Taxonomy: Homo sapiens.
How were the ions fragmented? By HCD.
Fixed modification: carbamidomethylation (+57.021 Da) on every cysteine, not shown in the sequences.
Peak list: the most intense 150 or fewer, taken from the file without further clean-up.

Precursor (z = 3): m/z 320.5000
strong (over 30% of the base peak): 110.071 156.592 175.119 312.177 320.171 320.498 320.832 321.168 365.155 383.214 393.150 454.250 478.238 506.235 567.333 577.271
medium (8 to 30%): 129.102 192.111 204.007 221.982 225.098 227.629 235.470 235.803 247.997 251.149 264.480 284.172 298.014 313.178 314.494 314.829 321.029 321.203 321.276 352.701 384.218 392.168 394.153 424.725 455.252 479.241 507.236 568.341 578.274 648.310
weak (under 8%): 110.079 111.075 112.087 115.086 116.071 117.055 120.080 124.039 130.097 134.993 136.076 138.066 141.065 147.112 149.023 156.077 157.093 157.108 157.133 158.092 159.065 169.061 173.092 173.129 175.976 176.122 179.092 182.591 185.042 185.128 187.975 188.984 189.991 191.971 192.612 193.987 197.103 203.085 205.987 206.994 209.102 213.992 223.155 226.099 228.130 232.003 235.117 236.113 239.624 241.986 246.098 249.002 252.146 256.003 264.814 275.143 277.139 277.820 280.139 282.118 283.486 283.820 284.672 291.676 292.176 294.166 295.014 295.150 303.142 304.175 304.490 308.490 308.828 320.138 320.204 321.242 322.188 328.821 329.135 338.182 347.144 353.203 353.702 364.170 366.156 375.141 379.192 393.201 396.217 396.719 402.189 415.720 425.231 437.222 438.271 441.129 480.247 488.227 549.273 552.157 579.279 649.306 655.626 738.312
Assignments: 320.498 -> precursor+++; 312.177 -> y2; 383.214 -> y3; 393.150 -> b4; 320.832 -> precursor+++ isotope; 175.119 -> y1; 506.235 -> b5; 454.250 -> y4; 110.071 -> imm H; 577.271 -> b6; 156.592 -> y2++; 365.155 -> a4; 567.333 -> y5; 478.238 -> a5; 321.168 -> precursor+++ 2nd isotope; 320.171 -> int(SHL-H2O); 352.701 -> y6++; 394.153 -> b4 isotope; 284.172 -> y5++; 507.236 -> b5 isotope; 235.470 -> y6+++; 192.111 -> y3++; 384.218 -> y3 isotope; 455.252 -> y4 isotope; 227.629 -> y4++; 313.178 -> y2 isotope; 225.098 -> int(SH); 578.274 -> b6 isotope; 424.725 -> y8++; 264.480 -> y7+++; 235.803 -> y6+++ isotope; 568.341 -> y5 isotope; 314.494 -> precursor-H2O+++; 314.829 -> precursor-H2O+++ isotope; 251.149 -> int(HL); 648.310 -> b7; 479.241 -> a5 isotope; 283.486 -> y8+++; 209.102 -> int(AH); 375.141 -> b4-H2O; 353.203 -> y6++ isotope; 169.061 -> b2; 157.108 -> y1-H2O; 157.093 -> y2++ isotope; 396.217 -> y7++; 294.166 -> y2-H2O; 141.065 -> a2; 112.087 -> imm R-NH3; 157.133 -> int(LA-CO); 264.814 -> y7+++ isotope; 197.103 -> int(SH-CO); 284.672 -> y5++ isotope; 282.118 -> int(GSH); 158.092 -> y1-NH3; 425.231 -> y8++ isotope; 579.279 -> b6 2nd isotope; 295.150 -> y2-NH3; 366.156 -> a4 isotope; 437.222 -> y4-NH3; 353.702 -> y6++ 2nd isotope; 228.130 -> y4++ isotope; 396.719 -> y7++ isotope; 280.139 -> int(AAH); 322.188 -> int(HLA); 176.122 -> y1 isotope; 223.155 -> int(HL-CO); 192.612 -> y3++ isotope; 488.227 -> b5-H2O; 338.182 -> int(SHL); 111.075 -> imm H isotope; 283.820 -> y8+++ isotope; 415.720 -> y8-H2O++; 549.273 -> a6; 185.128 -> int(LA); 226.099 -> int(SH) isotope
Best candidate: [-17.0265]-QGSHLAAHR (prob. 0.99)
Mods: cyclisation to pyroglutamate on the N-terminus
Formula: C40H62N16O12
Calculated mass: 958.4733 Da
Source protein: DNA-binding protein REPIN1 (REPIN1, Q9BWE0)
Protein positions: 442-450
Measured neutral mass: 958.478 Da
Order not shown by the fragments: none